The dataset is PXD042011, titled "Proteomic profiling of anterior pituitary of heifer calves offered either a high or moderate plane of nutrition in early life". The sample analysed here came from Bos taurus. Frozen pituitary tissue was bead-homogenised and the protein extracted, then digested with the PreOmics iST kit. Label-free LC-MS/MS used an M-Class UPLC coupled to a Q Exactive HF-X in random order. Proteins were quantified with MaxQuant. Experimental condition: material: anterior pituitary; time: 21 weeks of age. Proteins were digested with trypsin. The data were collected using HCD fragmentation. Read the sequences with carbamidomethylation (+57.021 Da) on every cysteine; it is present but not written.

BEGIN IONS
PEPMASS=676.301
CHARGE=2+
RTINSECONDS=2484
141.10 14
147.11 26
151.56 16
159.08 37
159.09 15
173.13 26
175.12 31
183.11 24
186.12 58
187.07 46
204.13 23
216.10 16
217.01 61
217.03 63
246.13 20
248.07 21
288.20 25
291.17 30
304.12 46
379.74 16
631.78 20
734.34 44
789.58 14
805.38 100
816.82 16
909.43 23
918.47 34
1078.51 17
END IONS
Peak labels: 147.11: y(1), 159.08: a(2), 159.09: imm(W), 186.12: y(2)-18, 187.07: b(2), 204.13: y(2), 248.07: internal SC, 291.17: y(3), 734.34: y(6), 805.38: y(7), 918.47: y(8)
Call: DASCLAEQWSGK (confidence 0.99)
Share of listed intensity explained: 49%; Backbone bonds with an ion: 7 of 11; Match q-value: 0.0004; Organism: Bos taurus; Order not fixed by the main ion series: D1-A2, S3-C4, E7-W9